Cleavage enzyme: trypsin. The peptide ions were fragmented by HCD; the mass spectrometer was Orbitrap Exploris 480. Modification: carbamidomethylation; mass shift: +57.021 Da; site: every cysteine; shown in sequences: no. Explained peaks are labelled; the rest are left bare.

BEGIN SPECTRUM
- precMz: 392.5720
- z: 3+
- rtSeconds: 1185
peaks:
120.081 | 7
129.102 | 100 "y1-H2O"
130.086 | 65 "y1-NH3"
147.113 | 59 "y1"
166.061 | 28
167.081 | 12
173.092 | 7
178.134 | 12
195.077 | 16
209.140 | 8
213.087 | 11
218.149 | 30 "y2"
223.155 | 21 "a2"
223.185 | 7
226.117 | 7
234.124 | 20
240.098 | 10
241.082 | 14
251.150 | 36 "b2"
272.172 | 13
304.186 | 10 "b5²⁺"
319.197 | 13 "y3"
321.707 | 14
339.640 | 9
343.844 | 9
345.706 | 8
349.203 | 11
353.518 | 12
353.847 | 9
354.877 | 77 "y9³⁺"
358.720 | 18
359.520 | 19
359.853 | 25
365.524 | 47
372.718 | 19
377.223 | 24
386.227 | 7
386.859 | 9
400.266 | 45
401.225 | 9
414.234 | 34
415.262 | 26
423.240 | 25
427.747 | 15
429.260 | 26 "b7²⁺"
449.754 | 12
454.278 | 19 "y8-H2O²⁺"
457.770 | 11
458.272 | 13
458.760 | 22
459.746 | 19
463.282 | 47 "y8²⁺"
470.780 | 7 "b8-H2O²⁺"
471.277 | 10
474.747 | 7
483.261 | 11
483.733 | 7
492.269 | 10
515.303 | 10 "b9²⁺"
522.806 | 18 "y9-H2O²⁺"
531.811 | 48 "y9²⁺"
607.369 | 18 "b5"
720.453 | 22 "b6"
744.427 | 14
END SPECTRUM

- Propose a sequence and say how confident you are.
  LHVRTIHTAK
Chance of being right: 99%